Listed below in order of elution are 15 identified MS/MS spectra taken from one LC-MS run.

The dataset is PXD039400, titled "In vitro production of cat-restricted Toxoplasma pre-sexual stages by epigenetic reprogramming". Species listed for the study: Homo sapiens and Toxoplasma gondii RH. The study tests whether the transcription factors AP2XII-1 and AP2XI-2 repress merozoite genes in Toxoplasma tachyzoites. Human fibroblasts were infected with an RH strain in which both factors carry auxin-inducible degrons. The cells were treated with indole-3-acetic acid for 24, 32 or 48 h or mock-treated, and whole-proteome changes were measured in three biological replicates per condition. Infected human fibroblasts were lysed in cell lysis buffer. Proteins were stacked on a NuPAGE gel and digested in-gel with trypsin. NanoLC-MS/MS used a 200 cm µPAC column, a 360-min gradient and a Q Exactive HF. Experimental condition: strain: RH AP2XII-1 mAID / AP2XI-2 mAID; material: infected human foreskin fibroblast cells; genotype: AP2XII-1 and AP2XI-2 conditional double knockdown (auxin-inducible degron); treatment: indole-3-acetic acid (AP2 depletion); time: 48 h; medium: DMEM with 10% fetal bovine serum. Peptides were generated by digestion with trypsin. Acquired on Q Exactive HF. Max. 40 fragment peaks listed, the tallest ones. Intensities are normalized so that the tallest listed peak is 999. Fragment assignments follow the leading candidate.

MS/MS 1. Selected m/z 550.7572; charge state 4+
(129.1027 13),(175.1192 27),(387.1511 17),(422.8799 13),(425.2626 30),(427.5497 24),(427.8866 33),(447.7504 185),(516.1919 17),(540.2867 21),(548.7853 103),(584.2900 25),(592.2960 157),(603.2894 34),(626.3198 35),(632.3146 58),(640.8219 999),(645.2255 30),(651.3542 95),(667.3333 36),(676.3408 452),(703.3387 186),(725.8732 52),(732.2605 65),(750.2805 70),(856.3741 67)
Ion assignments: {"175.1192": "y1", "387.1511": "PSSD internal", "425.2626": "y3", "427.5497": "y11(3+)", "427.8866": "y11(3+) isotope", "447.7504": "y7(2+)", "516.1919": "b7-H2O", "548.7853": "y9(2+)", "592.2960": "y10(2+)", "632.3146": "y11-NH3(2+)", "640.8219": "y11(2+)", "645.2255": "b8-H2O", "651.3542": "y5", "667.3333": "y12-H2O(2+)", "676.3408": "y12(2+)", "725.8732": "y13(2+)", "732.2605": "b9-H2O", "750.2805": "b9"}
Matches:
1. GGM[Oxidation]GSGAESVAPSSDSRPEHLR 90%
Error: +1.0 ppm | Taxon: Toxoplasma gondii | Order taken from the database: G1-S9, S14-D15, S16-R17, P18-E19, H20-L21

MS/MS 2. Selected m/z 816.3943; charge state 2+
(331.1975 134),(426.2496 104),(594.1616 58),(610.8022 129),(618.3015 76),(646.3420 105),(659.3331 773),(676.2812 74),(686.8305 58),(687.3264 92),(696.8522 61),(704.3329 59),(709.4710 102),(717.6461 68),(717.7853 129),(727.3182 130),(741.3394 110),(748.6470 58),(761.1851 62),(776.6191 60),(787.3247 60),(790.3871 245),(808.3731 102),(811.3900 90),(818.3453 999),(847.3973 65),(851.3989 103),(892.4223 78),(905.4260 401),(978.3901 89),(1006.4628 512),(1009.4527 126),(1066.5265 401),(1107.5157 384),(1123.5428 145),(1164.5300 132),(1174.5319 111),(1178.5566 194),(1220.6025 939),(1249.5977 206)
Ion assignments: {"426.2496": "y4", "610.8022": "y13(2+)", "659.3331": "y14(2+)", "811.3900": "y8", "851.3989": "y9-NH3", "1066.5265": "y11", "1123.5428": "y12", "1220.6025": "y13"}
Matches:
1. GAEGPPGPTGQAGEPGPR 90%
Error: +2.5 ppm | Taxon: Homo sapiens | Order taken from the database: G1-G4, P8-G10, Q11-E14, P15-R18

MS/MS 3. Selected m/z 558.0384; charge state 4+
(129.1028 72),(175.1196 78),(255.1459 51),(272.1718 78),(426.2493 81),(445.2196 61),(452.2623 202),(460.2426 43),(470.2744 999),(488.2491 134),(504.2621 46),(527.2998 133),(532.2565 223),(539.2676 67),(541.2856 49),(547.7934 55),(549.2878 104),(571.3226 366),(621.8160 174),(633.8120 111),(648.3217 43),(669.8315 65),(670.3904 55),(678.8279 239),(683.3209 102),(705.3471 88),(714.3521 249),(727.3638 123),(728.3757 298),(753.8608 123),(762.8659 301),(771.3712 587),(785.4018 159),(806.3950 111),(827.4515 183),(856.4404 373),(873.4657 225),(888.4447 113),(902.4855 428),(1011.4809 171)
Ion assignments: {"175.1196": "y1", "255.1459": "y2-NH3", "272.1718": "y2", "445.2196": "b4-NH3", "452.2623": "y4-H2O", "470.2744": "y4", "532.2565": "b5-NH3", "549.2878": "b5", "571.3226": "y5", "621.8160": "b12-NH3(2+)", "669.8315": "y12-H2O(2+)", "670.3904": "y6", "678.8279": "y12(2+)", "705.3471": "y13-H2O(2+)", "714.3521": "y13(2+)", "728.3757": "b7-NH3", "771.3712": "b15-H2O(2+)", "785.4018": "b8-NH3", "856.4404": "b9-NH3", "873.4657": "b9"}
Matches:
1. QPVHSPVGAKEEDANVTPTPR 90%
Error: +2.7 ppm | Taxon: Toxoplasma gondii | Order taken from the database: Q1-S5, P6-G8, K10-N15, P18-T19

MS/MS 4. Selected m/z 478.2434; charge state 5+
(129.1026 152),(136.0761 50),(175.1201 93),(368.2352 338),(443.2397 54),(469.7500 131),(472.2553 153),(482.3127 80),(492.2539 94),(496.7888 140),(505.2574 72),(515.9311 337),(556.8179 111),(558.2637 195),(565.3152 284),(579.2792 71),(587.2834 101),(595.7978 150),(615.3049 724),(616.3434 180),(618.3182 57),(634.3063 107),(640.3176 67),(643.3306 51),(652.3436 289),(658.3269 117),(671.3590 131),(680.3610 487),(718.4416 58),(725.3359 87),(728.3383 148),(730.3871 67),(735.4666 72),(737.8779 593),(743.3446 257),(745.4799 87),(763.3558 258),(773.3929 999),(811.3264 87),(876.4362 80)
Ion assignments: {"175.1201": "y1", "368.2352": "y6(2+)", "443.2397": "b5", "482.3127": "y4", "492.2539": "y12(3+)", "496.7888": "y8(2+)", "515.9311": "y13(3+)", "558.2637": "b6", "565.3152": "y9(2+)", "671.3590": "y11-H2O(2+)", "680.3610": "y11(2+)", "718.4416": "y6-NH3", "725.3359": "b9-H2O", "735.4666": "y6", "737.8779": "y12(2+)", "743.3446": "b9", "773.3929": "y13(2+)"}
Matches:
1. GRGTADGAGVADETHQEPRPPLR 99%
Error: +2.9 ppm | Order taken from the database: G1-A5, G7-G9, E13-T14, Q16-E17, P18-R19, P20-L22

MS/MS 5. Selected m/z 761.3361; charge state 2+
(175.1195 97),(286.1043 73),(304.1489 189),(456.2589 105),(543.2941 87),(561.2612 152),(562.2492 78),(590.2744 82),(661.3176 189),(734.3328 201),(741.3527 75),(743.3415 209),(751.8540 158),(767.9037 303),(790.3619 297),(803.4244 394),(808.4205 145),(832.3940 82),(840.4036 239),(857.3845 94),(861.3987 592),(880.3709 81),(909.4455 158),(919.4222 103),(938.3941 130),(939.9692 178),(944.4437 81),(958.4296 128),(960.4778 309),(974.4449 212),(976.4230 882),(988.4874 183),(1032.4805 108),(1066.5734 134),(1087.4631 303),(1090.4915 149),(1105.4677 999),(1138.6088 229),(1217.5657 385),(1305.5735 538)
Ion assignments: {"175.1195": "y1", "286.1043": "b3-H2O", "562.2492": "y4", "661.3176": "y5", "790.3619": "y6", "861.3987": "y7", "976.4230": "y8", "1087.4631": "y9-H2O", "1105.4677": "y9", "1305.5735": "y11"}
Matches:
1. SESLEDAEVEEER 99%
Error: +6.5 ppm | Order taken from the database: S1-E2, S3-L4

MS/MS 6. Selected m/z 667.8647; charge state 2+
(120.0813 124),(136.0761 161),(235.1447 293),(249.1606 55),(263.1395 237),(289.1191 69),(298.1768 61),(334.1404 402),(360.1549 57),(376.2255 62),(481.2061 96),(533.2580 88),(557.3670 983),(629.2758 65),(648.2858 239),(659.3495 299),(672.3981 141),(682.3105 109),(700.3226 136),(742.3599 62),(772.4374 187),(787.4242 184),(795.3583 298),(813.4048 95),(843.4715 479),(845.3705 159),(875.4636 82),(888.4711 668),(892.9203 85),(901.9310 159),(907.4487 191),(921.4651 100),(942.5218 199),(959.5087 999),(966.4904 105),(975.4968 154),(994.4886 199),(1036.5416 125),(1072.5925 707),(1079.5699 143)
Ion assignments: {"136.0761": "immonium Y", "235.1447": "a2", "263.1395": "b2", "298.1768": "PSL internal", "376.2255": "b3", "557.3670": "y5", "659.3495": "parent-NH3(2+)", "672.3981": "y6", "787.4242": "y7", "888.4711": "y8", "959.5087": "y9", "1072.5925": "y10"}
Matches:
1. VYLATDDPSLLK 99%
Error: +1.4 ppm | Taxon: Homo sapiens | Order taken from the database: V1-Y2, P8-K12

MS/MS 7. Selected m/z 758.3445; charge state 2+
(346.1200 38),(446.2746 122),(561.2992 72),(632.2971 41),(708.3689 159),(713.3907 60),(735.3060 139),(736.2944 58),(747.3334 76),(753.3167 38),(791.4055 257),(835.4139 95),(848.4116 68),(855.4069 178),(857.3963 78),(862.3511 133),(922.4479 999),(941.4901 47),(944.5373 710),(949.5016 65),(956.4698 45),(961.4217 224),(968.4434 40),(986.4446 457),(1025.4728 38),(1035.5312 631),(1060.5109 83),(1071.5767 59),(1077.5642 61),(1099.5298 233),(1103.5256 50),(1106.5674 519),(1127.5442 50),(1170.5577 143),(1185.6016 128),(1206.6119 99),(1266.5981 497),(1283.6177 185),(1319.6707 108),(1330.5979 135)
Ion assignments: {"346.1200": "b3", "446.2746": "y4", "561.2992": "y5", "708.3689": "y6", "791.4055": "y7-CH4SO", "855.4069": "y7", "922.4479": "y8-CH4SO", "968.4434": "y8-H2O", "986.4446": "y8", "1035.5312": "y9-CH4SO", "1099.5298": "y9", "1106.5674": "y10-CH4SO", "1170.5577": "y10", "1266.5981": "y11-CH4SO", "1330.5979": "y11"}
Matches:
1. GQC[Carbamidomethyl]AIMM[Oxidation]FDVTAR 98%
Error: +4.3 ppm | Order taken from the database: G1-Q2, V10-R13

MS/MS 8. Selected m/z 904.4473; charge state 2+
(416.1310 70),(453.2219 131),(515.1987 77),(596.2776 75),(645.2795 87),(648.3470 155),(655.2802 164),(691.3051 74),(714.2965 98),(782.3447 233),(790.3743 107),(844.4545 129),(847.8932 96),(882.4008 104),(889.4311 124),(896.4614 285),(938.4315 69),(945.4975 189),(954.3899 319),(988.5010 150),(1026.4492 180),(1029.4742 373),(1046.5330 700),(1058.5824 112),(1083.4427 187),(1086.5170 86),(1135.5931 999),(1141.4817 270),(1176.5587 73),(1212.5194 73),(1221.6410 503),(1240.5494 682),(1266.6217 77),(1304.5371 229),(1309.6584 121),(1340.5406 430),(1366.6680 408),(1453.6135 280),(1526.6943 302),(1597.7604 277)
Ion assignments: {"648.3470": "y5", "655.2802": "b7-H2O", "790.3743": "y15-H2O(2+)", "847.8932": "y16(2+)", "896.4614": "y7", "1135.5931": "y10", "1309.6584": "y12", "1366.6680": "y13", "1526.6943": "y14", "1597.7604": "y15"}
Matches:
1. LPAC[Carbamidomethyl]GSSPAAFTPFTQR 99%
Error: +4.3 ppm | Order taken from the database: P8-A10, F11-T12, P13-R17

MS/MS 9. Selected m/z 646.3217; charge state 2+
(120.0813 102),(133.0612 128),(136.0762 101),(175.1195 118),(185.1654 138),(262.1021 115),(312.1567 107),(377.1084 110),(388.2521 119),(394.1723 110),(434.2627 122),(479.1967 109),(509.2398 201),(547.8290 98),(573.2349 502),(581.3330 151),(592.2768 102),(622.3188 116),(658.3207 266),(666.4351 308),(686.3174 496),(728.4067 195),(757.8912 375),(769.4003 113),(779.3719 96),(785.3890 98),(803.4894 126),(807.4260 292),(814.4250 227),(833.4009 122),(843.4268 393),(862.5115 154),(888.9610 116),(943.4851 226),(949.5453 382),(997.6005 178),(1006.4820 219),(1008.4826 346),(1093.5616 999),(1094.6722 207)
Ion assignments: {"120.0813": "immonium F", "133.0612": "y1", "185.1654": "a2", "394.1723": "y4", "581.3330": "b6", "785.3890": "b8"}
Matches:
1. VIPVDGGM[Oxidation]LFGGN 90%
Error: +0.8 ppm | Taxon: Toxoplasma gondii | Order taken from the database: V1-G6, G7-M8, F10-G12

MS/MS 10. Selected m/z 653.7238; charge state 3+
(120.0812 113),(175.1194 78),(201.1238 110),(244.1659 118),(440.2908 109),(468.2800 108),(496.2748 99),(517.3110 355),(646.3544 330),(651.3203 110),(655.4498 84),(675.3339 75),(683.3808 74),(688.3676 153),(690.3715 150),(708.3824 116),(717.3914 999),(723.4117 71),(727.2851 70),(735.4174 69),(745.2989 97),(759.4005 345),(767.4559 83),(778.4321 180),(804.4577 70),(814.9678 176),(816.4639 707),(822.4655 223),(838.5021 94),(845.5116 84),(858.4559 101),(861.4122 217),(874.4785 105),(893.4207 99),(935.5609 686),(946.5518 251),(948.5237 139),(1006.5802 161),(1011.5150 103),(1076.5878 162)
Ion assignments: {"244.1659": "y2", "440.2908": "y4", "468.2800": "y9(2+)", "496.2748": "PAVDL internal", "767.4559": "y7", "822.4655": "b9-H2O", "838.5021": "y8", "935.5609": "y9", "1006.5802": "y10"}
Matches:
1. ILLTSPGASIAPAVDLPVPK 90%
Error: +2.2 ppm | Taxon: Toxoplasma gondii | Order taken from the database: I1-I10, V14-L16, P17-V18, P19-K20

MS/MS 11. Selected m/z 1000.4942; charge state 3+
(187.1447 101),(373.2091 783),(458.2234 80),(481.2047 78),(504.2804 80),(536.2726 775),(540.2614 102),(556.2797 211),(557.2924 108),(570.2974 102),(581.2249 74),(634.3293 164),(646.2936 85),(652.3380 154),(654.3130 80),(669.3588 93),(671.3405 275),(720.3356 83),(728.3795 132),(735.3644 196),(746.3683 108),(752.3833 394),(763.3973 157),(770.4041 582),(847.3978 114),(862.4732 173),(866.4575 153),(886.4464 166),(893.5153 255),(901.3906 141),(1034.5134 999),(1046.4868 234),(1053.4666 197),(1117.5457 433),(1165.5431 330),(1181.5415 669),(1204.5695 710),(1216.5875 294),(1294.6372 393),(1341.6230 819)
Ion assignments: {"187.1447": "a2", "373.2091": "y3", "458.2234": "b4", "536.2726": "y4", "540.2614": "b5-NH3", "557.2924": "b5", "654.3130": "b6-NH3", "671.3405": "b6", "746.3683": "y6-NH3", "752.3833": "b7-H2O", "763.3973": "y6", "770.4041": "b7", "862.4732": "y7", "866.4575": "b8-NH3", "1034.5134": "y9", "1117.5457": "y10-CH4SO", "1181.5415": "y10", "1294.6372": "y11"}
Matches:
1. TIENVNVIISTYNDELM[Oxidation]GDVQVYPEK 90%
Error: +4.2 ppm | Taxon: Toxoplasma gondii | Order taken from the database: T1-N4, I8-E15, G18-D19, Q21-V22, P24-K26

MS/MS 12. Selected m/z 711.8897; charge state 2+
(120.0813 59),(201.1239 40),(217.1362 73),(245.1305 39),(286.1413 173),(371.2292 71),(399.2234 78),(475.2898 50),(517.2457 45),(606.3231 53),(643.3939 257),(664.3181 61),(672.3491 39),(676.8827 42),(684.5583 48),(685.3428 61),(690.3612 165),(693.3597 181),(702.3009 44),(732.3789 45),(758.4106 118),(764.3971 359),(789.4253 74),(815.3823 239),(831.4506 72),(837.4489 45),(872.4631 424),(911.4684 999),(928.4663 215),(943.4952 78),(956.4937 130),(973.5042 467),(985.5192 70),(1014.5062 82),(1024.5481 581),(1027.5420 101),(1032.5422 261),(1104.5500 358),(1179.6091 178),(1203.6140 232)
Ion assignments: {"120.0813": "immonium F", "286.1413": "b3", "371.2292": "a4", "399.2234": "b4", "475.2898": "y4", "606.3231": "y5", "693.3597": "y6", "764.3971": "y7", "911.4684": "y8", "1024.5481": "y9"}
Matches:
1. GLDILFASMNITK 99%
Error: +4.2 ppm | Taxon: Toxoplasma gondii | Order taken from the database: G1-D3, N10-K13

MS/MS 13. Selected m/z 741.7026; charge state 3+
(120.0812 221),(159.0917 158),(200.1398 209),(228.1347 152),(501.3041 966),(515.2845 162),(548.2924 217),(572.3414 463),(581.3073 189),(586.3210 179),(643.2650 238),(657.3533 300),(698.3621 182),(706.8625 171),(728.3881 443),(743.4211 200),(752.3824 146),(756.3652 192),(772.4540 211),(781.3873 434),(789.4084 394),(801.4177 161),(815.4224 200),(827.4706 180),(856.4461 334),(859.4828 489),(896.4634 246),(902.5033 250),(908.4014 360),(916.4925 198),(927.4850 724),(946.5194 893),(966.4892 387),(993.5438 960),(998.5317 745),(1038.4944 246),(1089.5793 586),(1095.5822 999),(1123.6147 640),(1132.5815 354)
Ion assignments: {"120.0812": "immonium F", "159.0917": "immonium W", "501.3041": "y5", "572.3414": "y6", "643.2650": "b8", "756.3652": "b9", "772.4540": "y8", "859.4828": "y9", "946.5194": "y10", "1132.5815": "y11"}
Matches:
1. AAAGDADALSTFWSSSLAPLGSK 90%
Error: +0.2 ppm | Order taken from the database: A1-A8, S10-F12, S16-L17, P19-K23
Probable co-eluting peptide: IKDILENPEAFAAVAAAAAPAAGAAAAAEAPK (4+, m/z 741.15): y5 515.2845, y6 586.3210, y7 657.3533, y8 728.3881, y10 856.4461, y11 927.4850, y13 1095.5822

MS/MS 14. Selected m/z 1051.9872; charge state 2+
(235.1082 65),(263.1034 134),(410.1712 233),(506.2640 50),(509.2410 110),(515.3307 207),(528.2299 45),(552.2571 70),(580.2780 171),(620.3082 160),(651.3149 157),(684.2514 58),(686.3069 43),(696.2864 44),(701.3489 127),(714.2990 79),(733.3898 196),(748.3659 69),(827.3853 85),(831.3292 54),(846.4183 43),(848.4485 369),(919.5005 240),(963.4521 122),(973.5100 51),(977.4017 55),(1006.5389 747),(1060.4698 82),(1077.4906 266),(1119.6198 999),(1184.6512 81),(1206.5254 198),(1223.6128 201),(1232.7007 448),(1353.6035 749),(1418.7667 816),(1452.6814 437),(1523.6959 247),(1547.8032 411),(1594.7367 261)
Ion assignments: {"235.1082": "a2", "263.1034": "b2", "410.1712": "b3", "506.2640": "y4", "509.2410": "b4", "580.2780": "b5", "620.3082": "y5", "651.3149": "b6", "733.3898": "y6", "963.4521": "y8", "1060.4698": "y9-NH3", "1077.4906": "y9", "1206.5254": "y10", "1353.6035": "y11", "1452.6814": "y12", "1523.6959": "y13", "1594.7367": "y14"}
Matches:
1. DFFVAAVFENDDLNEVMK 90%
Error: -3.2 ppm | Order taken from the database: D1-F2, E15-K18

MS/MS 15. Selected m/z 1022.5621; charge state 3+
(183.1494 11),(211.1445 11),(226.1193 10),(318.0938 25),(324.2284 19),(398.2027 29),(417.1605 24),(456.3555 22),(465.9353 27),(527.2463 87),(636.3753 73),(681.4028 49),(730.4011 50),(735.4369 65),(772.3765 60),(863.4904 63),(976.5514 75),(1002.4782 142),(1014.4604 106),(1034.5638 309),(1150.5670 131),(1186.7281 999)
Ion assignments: {"183.1494": "LP-CO internal", "211.1445": "LP internal", "318.0938": "b3", "324.2284": "PLL internal", "398.2027": "PATQ internal", "417.1605": "b4", "527.2463": "PATQE internal", "636.3753": "y6", "735.4369": "y7", "772.3765": "b7", "863.4904": "y8", "1186.7281": "y11"}
Matches:
1. SDDVLLELQQVLPATQEPLLQVFGTALK 90%
Error: -1.7 ppm | Taxon: Toxoplasma gondii | Order taken from the database: S1-D3, L5-E7, L8-E17, P18-L20, F23-K28